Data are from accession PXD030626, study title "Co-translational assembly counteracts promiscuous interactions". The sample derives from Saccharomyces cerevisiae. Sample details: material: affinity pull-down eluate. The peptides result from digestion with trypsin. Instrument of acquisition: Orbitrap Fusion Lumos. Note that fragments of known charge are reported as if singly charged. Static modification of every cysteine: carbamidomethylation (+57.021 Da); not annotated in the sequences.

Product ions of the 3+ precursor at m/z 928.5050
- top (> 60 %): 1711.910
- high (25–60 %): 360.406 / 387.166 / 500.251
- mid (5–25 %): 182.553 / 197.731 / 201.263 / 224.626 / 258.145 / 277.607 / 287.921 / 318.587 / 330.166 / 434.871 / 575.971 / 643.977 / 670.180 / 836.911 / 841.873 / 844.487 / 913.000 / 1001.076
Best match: LSWAIFAAVLALIASCMLGFATNSKK
Certainty: 0.60
Neutral mass: 2782.493 Da
Interpreted peaks: 1711.910 -> y16+; 913.000 -> y17++ +L